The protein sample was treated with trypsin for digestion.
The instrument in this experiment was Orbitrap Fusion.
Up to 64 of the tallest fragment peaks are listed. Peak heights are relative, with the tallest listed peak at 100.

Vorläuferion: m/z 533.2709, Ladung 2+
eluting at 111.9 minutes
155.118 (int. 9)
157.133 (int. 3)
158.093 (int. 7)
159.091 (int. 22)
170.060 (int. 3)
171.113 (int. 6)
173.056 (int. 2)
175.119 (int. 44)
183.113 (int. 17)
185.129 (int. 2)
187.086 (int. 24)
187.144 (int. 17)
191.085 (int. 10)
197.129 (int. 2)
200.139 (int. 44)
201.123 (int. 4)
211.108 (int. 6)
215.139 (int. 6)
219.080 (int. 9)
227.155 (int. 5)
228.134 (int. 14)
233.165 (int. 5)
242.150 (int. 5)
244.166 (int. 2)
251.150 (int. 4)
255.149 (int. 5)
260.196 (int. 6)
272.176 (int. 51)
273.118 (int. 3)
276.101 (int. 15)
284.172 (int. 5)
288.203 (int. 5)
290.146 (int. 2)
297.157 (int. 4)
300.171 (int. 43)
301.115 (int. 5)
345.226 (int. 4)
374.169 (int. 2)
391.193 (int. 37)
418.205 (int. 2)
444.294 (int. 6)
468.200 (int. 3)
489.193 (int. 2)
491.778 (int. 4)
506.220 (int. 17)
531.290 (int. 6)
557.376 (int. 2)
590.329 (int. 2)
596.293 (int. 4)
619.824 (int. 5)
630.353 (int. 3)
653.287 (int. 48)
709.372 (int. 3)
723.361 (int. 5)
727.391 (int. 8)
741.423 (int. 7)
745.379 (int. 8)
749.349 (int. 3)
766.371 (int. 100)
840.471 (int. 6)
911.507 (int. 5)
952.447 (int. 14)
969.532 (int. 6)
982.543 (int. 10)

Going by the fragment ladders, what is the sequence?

From precursor m/z 533.2709 and charge 2+, the neutral mass comes to 1064.527 Da.

y ions in order from the C-terminus, measured from water plus a proton (19.018):
y1 175.119: +156.101 = R
y2 290.146: +115.027 = D
y3 391.193: +101.047 = T
y4 506.220: +115.027 = D
y5 653.287: +147.067 = F
y6 766.371: +113.084 = L/I
y7 952.447: +186.076 = W
MH+ minus the last y ion: 113.09 = L/I

The sequence assigned to this spectrum is LWLFDTDR, and its computed mass is 1064.529 Da. The mass differences alone cannot distinguish L from I.

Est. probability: 99%
Peak identities: y6+ = 766.371; a2+ = 272.176; y5+ = 653.287; y1+ = 175.119; b2+ = 300.171; y3+ = 391.193; Imm-W = 159.091; y4+ = 506.220; y7+ = 952.447; y1-NH3+ = 158.093; y2-NH3+ = 273.118; y6-NH3+ = 749.349; y4-NH3+ = 489.193; y2+ = 290.146; y3-NH3+ = 374.169